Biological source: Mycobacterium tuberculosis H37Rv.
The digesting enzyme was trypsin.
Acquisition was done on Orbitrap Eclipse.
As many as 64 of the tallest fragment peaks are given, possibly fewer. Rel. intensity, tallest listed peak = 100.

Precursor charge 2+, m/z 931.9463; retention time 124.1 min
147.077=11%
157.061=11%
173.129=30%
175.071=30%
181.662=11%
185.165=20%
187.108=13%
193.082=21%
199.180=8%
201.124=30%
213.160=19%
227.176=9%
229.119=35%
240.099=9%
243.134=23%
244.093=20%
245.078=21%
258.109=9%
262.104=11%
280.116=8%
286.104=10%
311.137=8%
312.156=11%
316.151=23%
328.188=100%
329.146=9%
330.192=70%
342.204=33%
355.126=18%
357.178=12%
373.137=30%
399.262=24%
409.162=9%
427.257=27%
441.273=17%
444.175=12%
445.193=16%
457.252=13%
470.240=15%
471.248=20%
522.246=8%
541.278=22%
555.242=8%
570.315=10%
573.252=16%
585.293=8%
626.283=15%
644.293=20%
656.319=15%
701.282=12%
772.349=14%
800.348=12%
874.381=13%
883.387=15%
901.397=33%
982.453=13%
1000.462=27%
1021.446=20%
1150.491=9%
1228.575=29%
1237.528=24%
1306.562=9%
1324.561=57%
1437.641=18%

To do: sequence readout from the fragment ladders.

The 2+ precursor at m/z 931.9463 corresponds to a neutral mass of 1861.878 Da.

Reading from the C-terminal end, the y series starts at water plus a proton (19.018):
y2 193.082: +174.064 = a gap consistent with S + S
y3 280.116: +87.034 = S
y4 409.162: +129.046 = E
y5 522.246: +113.084 = L/I
From the last y ion to the intact peptide (MH+): 1340.64 = a gap of unknown composition

The b series is read from the N-terminus and starts from a proton (1.007):
b2 201.124: +200.117 = possibly L/I + S, or T + V (order not shown)
b3 316.151: +115.027 = D
b4 445.193: +129.042 = E
b5 573.252: +128.059 = Q
b6 644.293: +71.041 = A
b7 772.349: +128.056 = Q
b8 901.397: +129.048 = E
b9 1000.462: +99.065 = V
b11 1228.575: +228.113 = possibly D + L/I, or E + V, or M + P (order not shown)

b 1228.575 plus y 522.246 differs from the neutral mass plus two protons by 113.07 = L/I

So far the sequence reads {200.117}DEQAQEV{228.113}LLES{174.064}, with masses in place of the unread parts. Any L could be I.

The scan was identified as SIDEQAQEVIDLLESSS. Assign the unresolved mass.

SI accounts for the 200.117 gap (calc. 200.116).
ID accounts for the 228.113 gap (calc. 228.111).
SS accounts for the 174.064 gap (calc. 174.064).
Total: 1861.879 Da calculated, 1861.878 Da from the precursor.

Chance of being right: 99%
Labelled peaks: 342.204 is internal EVI | 901.397 is b8 | 173.129 is a2 | 201.124 is b2 | 373.137 is internal DEQ | 175.071 is y2-H2O | 1228.575 is b11 | 1000.462 is b9 | 316.151 is b3 | 193.082 is y2 | 644.293 is b6 | 471.248 is internal DLLE | 355.126 is internal DEQ-H2O | 441.273 is internal VIDL | 573.252 is b5 | 445.193 is b4 | 626.283 is b6-H2O | 883.387 is b8-H2O | 772.349 is b7 | 982.453 is b9-H2O | 444.175 is internal DEQA | 357.178 is internal QEV | 262.104 is y3-H2O | 409.162 is y4 | 329.146 is internal EQA | 311.137 is internal EQA-H2O | 555.242 is b5-H2O | 522.246 is y5 | 280.116 is y3
Probably mixed in: VLDVISSEFSMDAHADK, 2+, precursor 932.45. Ions: 213.160 is b2 | 328.188 is b3 | 427.257 is b4 | 470.240 is y4 | 541.278 is y5 | 874.381 is y8 | 1021.446 is y9 | 1150.491 is y10 | 1237.528 is y11 | 1324.561 is y12 | 1437.641 is y13